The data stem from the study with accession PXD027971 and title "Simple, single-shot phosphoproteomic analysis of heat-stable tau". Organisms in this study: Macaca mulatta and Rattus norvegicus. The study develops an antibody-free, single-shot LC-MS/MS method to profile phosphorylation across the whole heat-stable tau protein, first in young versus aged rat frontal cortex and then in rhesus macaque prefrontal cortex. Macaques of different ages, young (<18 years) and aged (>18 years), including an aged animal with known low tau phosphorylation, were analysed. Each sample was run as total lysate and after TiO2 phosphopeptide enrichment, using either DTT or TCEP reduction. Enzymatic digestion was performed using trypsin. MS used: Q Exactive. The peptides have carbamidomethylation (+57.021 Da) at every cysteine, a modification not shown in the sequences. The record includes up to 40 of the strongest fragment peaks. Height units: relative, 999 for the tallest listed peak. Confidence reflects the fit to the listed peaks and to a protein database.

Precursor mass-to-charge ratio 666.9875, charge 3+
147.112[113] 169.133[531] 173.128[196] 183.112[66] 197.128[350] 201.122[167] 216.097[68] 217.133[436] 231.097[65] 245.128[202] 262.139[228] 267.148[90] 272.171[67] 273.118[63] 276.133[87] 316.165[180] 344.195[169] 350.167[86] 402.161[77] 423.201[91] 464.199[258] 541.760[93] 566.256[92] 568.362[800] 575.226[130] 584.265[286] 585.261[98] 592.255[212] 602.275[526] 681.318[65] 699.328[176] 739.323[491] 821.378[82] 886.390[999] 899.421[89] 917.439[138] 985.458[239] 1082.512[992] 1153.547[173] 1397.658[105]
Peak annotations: 147.112 is y1 +K, 262.139 is y2 +D, 464.199 is y4 +SD, 592.255 is y5 +Q, 739.323 is y6 +F, 886.390 is y7 +F, 985.458 is y8 +V, 1082.512 is y9 +P, 541.760 is y9++, 1153.547 is y10 +A, 1397.658 is y12 +PF, 201.122 is b2 +VT, 602.275 is b6, 699.328 is b7 +P, 917.439 is b9 +FA, 575.226 is y5-NH3, 183.112 is b2-H2O, 584.265 is b6-H2O, 681.318 is b7-H2O, 899.421 is b9-H2O, 173.128 is a2, 169.133 is internal PV-CO, 197.128 is internal PV, 216.097 is internal SQ, 217.133 is internal PF-CO, 231.097 is internal TE, 245.128 is internal PF, 273.118 is internal GSQ, 276.133 is internal FQ, 316.165 is internal PFA, 344.195 is internal PVF, 402.161 is internal EGSQ, 423.201 is internal FFQ
Possible identities:
#1 VTEGSQPFAPVFFQSDDK 99%
Modifications: none; Elemental formula: C91H131N21O30; Bonds covered: 12 of 17; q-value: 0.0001; Protein's organism: Rattus norvegicus; Observed mass: 1997.941 Da; Residues the ladder does not order: V1-T2, E3-Q6, S15-D16